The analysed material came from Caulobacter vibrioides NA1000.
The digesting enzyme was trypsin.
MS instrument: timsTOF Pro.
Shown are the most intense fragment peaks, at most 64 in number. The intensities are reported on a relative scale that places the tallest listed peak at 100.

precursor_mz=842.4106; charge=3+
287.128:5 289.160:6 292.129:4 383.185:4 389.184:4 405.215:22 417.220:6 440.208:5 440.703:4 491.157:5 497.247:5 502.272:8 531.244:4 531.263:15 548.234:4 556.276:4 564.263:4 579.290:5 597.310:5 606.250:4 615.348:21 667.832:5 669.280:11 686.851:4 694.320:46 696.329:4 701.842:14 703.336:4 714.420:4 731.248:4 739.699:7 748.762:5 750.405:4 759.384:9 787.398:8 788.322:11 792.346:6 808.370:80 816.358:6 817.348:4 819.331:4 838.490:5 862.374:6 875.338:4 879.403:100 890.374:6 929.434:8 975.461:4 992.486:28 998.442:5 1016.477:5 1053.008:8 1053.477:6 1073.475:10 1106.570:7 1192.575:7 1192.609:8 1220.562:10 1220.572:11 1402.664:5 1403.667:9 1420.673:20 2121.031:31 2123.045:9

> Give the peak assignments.
289.160: y2 +NR
417.220: y3 +Q
531.263: y4 +N
694.320: y5 +Y
808.370: y6 +N
879.403: y7 +A
440.208: y7^2
992.486: y8 +I
1192.609: y10 +SL
2121.031: y19
405.215: b3 +IYQ
502.272: b4 +P
615.348: b5 +I
787.398: b7 +GD
1073.475: b10 +NGD
1220.562: b11 +F
1420.673: b13 +IS
862.374: y7-17
975.461: y8-17
1402.664: b13-18
1403.667: b13-17
292.129: int. YQ
389.184: int. YQP

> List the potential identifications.
IYQPIGDNGDFISLIANYNQNR
Match probability: 90%

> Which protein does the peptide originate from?
TonB-dependent receptor (CCNA_00210, A0A0H3C4Q2), residues 233 to 254.

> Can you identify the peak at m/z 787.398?
m/z: 787.398 | Ion: b7 | Description: the first 7 residues (IYQPIGD), charge 1+

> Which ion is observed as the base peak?
Peak m/z 879.403 -> y7: the last 7 residues (ANYNQNR), charge 1+.

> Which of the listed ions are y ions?
y2, y3, y4, y5, y6, y7, y8, y10 and y19.